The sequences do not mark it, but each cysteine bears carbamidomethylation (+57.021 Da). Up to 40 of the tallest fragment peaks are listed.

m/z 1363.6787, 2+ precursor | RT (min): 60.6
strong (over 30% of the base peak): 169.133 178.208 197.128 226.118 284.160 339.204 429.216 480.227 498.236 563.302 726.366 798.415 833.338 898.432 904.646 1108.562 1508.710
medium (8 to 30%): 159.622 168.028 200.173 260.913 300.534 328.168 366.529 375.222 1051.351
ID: [Delta:H(2)C(2)]-AVMTSFPQLSTGDIDNIIAYTSEVK
Match probability: 40%
Explained peaks: [(169.13, "a2+"), (197.13, "b2+"), (328.17, "b3+"), (339.20, "PQL internal"), (375.22, "y3+"), (429.22, "b4+"), (498.24, "b5-H2O+"), (563.30, "y5+"), (726.37, "y6+")]

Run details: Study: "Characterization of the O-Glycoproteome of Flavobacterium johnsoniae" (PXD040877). The analysed material came from Flavobacterium johnsoniae UW101. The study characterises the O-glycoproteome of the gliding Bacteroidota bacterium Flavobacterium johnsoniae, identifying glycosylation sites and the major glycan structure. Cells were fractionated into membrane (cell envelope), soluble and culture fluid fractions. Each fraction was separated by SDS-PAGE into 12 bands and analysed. The peptides come from proteins digested with trypsin. Data acquired on Orbitrap Fusion Lumos.